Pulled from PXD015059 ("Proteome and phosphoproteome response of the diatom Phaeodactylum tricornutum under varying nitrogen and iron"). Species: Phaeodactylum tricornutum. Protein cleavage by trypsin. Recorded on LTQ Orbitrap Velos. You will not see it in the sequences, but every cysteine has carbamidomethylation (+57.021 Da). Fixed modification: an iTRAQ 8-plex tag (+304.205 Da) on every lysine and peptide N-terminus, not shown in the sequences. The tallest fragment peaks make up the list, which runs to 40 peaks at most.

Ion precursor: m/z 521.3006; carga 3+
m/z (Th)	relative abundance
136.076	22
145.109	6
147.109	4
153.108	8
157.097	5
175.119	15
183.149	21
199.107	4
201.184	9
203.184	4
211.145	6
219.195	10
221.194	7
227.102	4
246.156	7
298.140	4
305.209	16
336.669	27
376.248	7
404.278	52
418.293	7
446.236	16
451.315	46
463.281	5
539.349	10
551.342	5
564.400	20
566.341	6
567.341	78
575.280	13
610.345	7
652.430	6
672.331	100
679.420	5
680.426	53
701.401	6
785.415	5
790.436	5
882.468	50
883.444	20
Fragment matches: 175.119 (y1) | 246.156 (y2) | 446.236 (y4) | 575.280 (y5) | 672.331 (y6) | 336.669 (y6^2+) | 785.415 (y7) | 882.468 (y8) | 404.278 (b1) | 567.341 (b2) | 680.426 (b3) | 539.349 (a2) | 652.430 (a3) | 183.149 (internal IP-CO) | 199.107 (internal PE-CO) | 211.145 (internal IP) | 227.102 (internal PE) | 298.140 (internal PEA) | 136.076 (immonium Y)
Candidate: VYIPLPEAEAR
How sure: 99%
Mods: only the fixed ones | Chemical formula: C65[13C]7H116N17[15N]O20 | Mass error: -1.2 ppm | Intensity explained: 70% | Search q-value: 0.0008 | Species: Phaeodactylum tricornutum | Precursor neutral mass: 1560.880 Da | Stretches of unproven order: A8-E9